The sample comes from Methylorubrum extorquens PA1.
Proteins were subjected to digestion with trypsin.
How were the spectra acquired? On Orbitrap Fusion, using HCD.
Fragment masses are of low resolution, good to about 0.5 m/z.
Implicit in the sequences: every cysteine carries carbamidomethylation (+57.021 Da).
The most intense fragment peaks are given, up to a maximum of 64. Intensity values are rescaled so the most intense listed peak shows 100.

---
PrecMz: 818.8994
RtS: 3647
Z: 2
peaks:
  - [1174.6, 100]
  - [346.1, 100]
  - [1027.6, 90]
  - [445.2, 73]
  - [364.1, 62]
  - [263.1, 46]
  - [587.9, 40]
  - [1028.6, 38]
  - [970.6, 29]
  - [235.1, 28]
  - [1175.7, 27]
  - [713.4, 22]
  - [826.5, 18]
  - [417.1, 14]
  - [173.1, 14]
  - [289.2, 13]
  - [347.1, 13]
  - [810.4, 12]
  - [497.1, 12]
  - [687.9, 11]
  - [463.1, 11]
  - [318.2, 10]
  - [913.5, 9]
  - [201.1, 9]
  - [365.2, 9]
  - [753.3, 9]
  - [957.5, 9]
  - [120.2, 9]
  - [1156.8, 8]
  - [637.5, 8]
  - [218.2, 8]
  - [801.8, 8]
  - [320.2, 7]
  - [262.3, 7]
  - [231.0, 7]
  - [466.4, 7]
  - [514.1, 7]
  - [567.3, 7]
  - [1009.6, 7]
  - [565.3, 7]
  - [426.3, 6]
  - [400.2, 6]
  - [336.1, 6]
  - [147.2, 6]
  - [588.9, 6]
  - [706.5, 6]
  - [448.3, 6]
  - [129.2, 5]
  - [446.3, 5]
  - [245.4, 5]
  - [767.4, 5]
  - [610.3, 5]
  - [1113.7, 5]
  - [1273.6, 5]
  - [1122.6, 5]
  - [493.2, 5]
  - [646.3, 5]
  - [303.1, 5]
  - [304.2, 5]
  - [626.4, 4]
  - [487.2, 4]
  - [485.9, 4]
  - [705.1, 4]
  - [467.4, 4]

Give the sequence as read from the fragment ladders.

For precursor m/z 818.8994 and charge 2+: neutral mass 1635.784 Da.

From a start of water plus a proton (19.018), the y ions read from the C-terminal end:
y1 147.2: +128.2 = K/Q
y2 218.2: +71.0 = A
y3 289.2: +71.0 = A
y4 426.3: +137.1 = H
y5 497.1: +70.8 = A
y6 626.4: +129.3 = E
y7 713.4: +87.0 = S
y8 826.5: +113.1 = L/I
y9 913.5: +87.0 = S
y10 970.6: +57.1 = G
y11 1027.6: +57.0 = G
y12 1174.6: +147.0 = F
y13 1273.6: +99.0 = V
From the last y ion to the whole peptide (MH+): 363.2 = a gap, left open

The b series goes from the N-terminus, and its starting value is a proton (1.007):
b2 263.1: +262.1 = possibly D + F, or D + M(+15.99), or M + M, or V + Y (order not shown)
b3 364.1: +101.0 = T
b4 463.1: +99.0 = V
b5 610.3: +147.2 = F

The steps fix [262.1 Da]TVFGGSLSEAHAA(K/Q), where a mass stands for residues that they leave open. L stands for leucine or isoleucine, which have the same mass.

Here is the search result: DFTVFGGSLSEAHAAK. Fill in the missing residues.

262.1 = DF (calculated 262.095)
Total: 1635.789 Da calculated, 1635.784 Da from the precursor.

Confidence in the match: 0.99
Marked peaks: 120.2 [imm. F], 129.2 [y1-H2O], 147.2 [y1], 201.1 [y2-NH3], 218.2 [y2], 235.1 [a2], 263.1 [b2], 289.2 [y3], 336.1 [a3], 346.1 [b3-H2O], 364.1 [b3], 365.2 [b3 isotope], 426.3 [y4], 445.2 [b4-H2O], 446.3 [b4-H2O isotope], 448.3 [y9-H2O²⁺], 463.1 [b4], 485.9 [y10²⁺], 497.1 [y5], 587.9 [y12²⁺], 610.3 [b5], 626.4 [y6], 637.5 [y13²⁺], 687.9 [y14²⁺], 713.4 [y7], 826.5 [y8], 913.5 [y9], 970.6 [y10], 1009.6 [y11-H2O], 1027.6 [y11], 1028.6 [y11 isotope], 1122.6 [b11-H2O], 1174.6 [y12], 1175.7 [y12 isotope], 1273.6 [y13]